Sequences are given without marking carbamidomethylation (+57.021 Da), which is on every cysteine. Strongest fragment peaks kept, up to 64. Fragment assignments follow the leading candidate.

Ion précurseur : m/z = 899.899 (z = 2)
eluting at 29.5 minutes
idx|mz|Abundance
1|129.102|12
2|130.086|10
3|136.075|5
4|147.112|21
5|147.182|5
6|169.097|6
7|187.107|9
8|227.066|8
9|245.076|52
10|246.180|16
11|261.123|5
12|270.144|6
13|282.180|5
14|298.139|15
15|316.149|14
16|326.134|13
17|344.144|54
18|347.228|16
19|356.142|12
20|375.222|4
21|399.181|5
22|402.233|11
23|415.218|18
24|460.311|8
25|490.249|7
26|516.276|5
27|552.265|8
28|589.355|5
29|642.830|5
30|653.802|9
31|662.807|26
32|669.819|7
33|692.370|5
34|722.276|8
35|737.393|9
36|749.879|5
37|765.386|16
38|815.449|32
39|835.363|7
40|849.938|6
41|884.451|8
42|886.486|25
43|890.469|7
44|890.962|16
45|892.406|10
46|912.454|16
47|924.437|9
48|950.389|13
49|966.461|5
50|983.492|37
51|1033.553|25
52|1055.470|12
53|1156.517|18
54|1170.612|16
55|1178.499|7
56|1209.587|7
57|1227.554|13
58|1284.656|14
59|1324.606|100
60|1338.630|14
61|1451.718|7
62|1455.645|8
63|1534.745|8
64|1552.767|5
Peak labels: {"y_1 +K": 147.112, "y_3 +LD": 375.222, "y_4 +D": 490.249, "y_7 +CEI": 892.406, "y_8 +Y": 1055.470, "y_9 +T": 1156.517, "y_10 +A": 1227.554, "y_11 +P": 1324.606, "y_11++": 662.807, "y_12 +M": 1455.645, "b_2 +ED": 245.076, "b_3 +V": 344.144, "y_1-H2O": 129.102, "y_1-NH3": 130.086, "y_11-H2O++": 653.802, "b_2-H2O": 227.066, "b_3-H2O": 326.134, "a_3": 316.149, "int(PA)": 169.097, "int(PAT)": 270.144, "int(PATYCE)": 722.276, "Imm-Y": 136.075}
Best hit: EDVMPATYCEIDLDK
Confidence: almost certain
PTMs: only the fixed ones; Molecular formula: C76H119N17O29S2; Calculated monoisotopic mass: 1797.7801 Da; Explained intensity: 47%; Backbone bonds with an ion: 10 of 14; Neutral mass: 1797.783 Da
Likely co-fragmented peptide: VSLDVNHFAPEELTVK/2 at m/z 899.47, with b_2 187.107, y_2 246.180, y_3 347.228, b_4 415.218, y_4 460.311, y_5 589.355, b_7 765.386, y_7 815.449, y_8 886.486, b_8 912.454, b_9 983.492, y_9 1033.553, y_10 1170.612, b_11 1209.587, y_11 1284.656, b_12 1338.630, b_13 1451.718, b_14 1552.767

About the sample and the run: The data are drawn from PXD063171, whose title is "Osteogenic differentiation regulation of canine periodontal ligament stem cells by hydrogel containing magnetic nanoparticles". This one is from Canis lupus lupus. Recorded for this sample: material: periodontal ligament stem cells. The protein sample was treated with trypsin for digestion. Instrument: Q Exactive.